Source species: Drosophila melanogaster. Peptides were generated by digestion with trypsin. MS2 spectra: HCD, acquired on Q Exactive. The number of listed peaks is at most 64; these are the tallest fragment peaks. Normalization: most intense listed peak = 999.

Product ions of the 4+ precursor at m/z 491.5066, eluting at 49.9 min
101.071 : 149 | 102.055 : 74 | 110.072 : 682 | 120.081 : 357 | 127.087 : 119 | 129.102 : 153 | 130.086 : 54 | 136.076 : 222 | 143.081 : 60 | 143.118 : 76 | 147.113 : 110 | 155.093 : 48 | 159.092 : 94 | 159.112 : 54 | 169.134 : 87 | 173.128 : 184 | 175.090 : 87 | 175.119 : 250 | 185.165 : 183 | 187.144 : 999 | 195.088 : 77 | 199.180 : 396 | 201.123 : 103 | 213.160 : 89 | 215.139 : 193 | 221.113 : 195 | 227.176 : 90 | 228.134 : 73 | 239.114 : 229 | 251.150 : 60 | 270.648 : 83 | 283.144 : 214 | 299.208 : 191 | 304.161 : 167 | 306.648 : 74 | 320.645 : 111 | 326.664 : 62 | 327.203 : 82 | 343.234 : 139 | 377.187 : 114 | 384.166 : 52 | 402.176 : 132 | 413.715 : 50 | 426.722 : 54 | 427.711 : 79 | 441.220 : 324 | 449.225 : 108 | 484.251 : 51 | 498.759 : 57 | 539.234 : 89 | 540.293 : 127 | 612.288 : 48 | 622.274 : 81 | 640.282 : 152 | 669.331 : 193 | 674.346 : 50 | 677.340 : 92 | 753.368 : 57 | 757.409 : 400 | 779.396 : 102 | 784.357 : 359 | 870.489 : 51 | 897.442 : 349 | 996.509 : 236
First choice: TLTHYTHIVLDEVHER (98%)
Chemical formula: C87H135N25O27 | Calculated monoisotopic mass: 1961.9959 Da | Precursor error: +0.7 ppm | Backbone bonds with an ion: 10 of 15 | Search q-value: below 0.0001 | Measured neutral mass: 1961.997 Da | Residues whose order the peaks leave open: T1-L2, T3-H7
Ion assignments:
102.055 imm. E
110.072 imm. H
136.076 imm. Y
175.119 y_1
185.165 IV-CO internal
187.144 a_2
213.160 IV internal
215.139 b_2
221.113 y_3++
239.114 TH internal
251.150 HI internal
270.648 y_4++
304.161 y_2
384.166 y_6-NH3++
402.176 THY internal
427.711 b_7++
441.220 y_3
449.225 y_7++
484.251 b_8++
498.759 y_8++
539.234 HYTH internal
540.293 y_4
669.331 y_5
784.357 y_6
897.442 y_7
996.509 y_8